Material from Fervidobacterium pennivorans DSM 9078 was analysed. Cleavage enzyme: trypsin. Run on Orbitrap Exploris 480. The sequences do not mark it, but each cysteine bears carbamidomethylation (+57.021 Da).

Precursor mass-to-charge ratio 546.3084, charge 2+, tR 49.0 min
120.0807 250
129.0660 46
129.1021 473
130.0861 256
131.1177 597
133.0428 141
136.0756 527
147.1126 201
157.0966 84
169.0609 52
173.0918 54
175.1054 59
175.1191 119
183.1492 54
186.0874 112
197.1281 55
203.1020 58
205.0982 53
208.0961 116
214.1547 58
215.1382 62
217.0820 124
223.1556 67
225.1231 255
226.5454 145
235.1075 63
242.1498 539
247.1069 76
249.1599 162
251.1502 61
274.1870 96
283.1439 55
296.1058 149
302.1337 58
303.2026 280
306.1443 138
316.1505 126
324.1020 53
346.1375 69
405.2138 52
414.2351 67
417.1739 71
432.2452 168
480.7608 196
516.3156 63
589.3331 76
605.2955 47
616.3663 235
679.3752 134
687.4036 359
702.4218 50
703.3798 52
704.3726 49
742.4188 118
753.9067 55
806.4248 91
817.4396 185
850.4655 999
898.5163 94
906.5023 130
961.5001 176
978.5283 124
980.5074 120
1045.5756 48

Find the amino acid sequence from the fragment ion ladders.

The neutral mass of the precursor (m/z 546.3084, 2+) is 1090.602 Da.

Stepping through the y ions from the C-terminus, beginning from water plus a proton (19.018):
y1 147.1126: +128.0948 = K
y 303.2026: +156.0900 = a gap consistent with R, or G + V
y 432.2452: +129.0426 = E
y 616.3663: +184.1211 = a gap consistent with A + L/I
y 687.4036: +71.0373 = A
y 850.4655: +163.0619 = Y
y 978.5283: +128.0628 = Q
From the final y ion to the full peptide (MH+): 113.08 = L/I

From a start of one proton (1.007), the b ions read from the N-terminal end:
b2 242.1498: +241.1425 = a gap consistent with L/I + Q
b3 405.2138: +163.0640 = Y

Putting the steps together: LQYA<184.1211>E<156.0900>K. This is not a full sequence. L = Leu or Ile.

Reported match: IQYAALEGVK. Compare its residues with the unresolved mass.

184.1211: AL, 184.121 by calculation
156.0900: GV, 156.090 by calculation
Its calculated mass is 1090.602 Da, and the precursor gives 1090.602.

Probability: 0.99
Annotated peaks: {"850.4655": "y8", "242.1498": "b2", "136.0756": "Y immonium", "129.1021": "y1-H2O", "687.4036": "y7", "303.2026": "y3", "130.0861": "y1-NH3", "225.1231": "b2-NH3", "616.3663": "y6", "147.1126": "y1", "480.7608": "y9-H2O++", "961.5001": "y9-NH3", "432.2452": "y4", "306.1443": "internal YAA", "978.5283": "y9", "157.0966": "internal GV", "414.2351": "y4-H2O", "235.1075": "internal YA", "214.1547": "a2", "405.2138": "b3"}